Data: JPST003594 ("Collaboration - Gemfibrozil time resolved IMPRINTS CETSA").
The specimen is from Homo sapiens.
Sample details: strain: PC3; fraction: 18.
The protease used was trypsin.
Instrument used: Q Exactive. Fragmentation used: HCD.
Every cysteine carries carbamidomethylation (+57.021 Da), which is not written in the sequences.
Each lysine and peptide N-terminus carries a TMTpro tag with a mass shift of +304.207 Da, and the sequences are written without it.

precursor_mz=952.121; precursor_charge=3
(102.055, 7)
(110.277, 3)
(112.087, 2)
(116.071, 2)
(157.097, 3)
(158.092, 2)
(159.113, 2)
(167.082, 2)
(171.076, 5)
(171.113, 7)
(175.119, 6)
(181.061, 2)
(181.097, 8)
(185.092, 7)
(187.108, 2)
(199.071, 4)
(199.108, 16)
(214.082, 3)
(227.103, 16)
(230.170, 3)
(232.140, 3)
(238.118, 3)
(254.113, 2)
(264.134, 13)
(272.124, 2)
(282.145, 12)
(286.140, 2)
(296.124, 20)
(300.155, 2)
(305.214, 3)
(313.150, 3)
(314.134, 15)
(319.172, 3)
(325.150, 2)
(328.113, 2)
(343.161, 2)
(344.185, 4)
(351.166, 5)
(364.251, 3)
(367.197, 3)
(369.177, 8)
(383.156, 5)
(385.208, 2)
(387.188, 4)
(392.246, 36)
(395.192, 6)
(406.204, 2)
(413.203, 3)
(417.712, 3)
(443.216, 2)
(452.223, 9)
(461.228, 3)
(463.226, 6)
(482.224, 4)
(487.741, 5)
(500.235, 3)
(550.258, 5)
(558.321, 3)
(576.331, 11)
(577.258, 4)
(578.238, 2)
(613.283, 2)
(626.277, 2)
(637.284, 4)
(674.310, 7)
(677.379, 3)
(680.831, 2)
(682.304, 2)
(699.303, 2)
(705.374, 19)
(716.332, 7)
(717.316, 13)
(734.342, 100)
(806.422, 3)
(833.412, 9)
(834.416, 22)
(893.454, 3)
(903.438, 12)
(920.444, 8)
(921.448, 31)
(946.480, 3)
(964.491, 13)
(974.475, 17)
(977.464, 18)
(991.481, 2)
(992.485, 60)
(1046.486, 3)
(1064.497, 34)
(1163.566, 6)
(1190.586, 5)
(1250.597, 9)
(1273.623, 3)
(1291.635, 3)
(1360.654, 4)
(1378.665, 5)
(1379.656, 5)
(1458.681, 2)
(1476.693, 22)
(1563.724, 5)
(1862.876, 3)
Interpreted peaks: 102.055 [imm. E], 112.087 [imm. R-NH3], 157.097 [internal PS-CO], 158.092 [y1-NH3], 159.113 [internal SV-CO], 167.082 [internal PS-H2O], 171.113 [internal PT-CO], 175.119 [y1], 181.097 [internal PT-H2O], 185.092 [internal PS], 187.108 [internal SV], 199.108 [internal PT], 227.103 [internal PE], 232.140 [y2], 254.113 [internal PSS-H2O], 272.124 [internal PSS], 282.145 [internal PTT-H2O], 286.140 [internal TSP], 296.124 [internal PSE-H2O], 300.155 [internal PTT], 305.214 [intact tag], 314.134 [internal PSE], 319.172 [y3], 364.251 [a1], 387.188 [internal PTTS], 392.246 [b1], 406.204 [y4], 413.203 [internal PESV], 463.226 [y5], 500.235 [internal PESVS], 550.258 [y6], 558.321 [b3-H2O], 576.331 [b3], 613.283 [internal PTTSPE], 637.284 [y7], 677.379 [a4], 705.374 [b4], 716.332 [y8-H2O], 717.316 [y8-NH3], 734.342 [y8], 806.422 [a5], 833.412 [y9], 834.416 [b5], 893.454 [a6], 903.438 [b6-H2O], 920.444 [y10], 921.448 [b6], 964.491 [a7], 974.475 [b7-H2O], 977.464 [y11], 992.485 [b7], 1046.486 [y12-H2O], 1064.497 [y12], 1163.566 [y13], 1190.586 [b9], 1250.597 [y14], 1273.623 [b10-H2O], 1291.635 [b10], 1360.654 [b11-H2O], 1378.665 [b11], 1458.681 [y16-H2O], 1476.693 [y16], 1563.724 [y17], 1862.876 [y20]
Candidate peptides:
  SPSEESAPTTSPESVSGSVPSSGSSGR (99%)
PTMs: only the fixed ones
Intensity explained: 83%
Cleavages seen: 23 of 26
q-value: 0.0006
Organism: Homo sapiens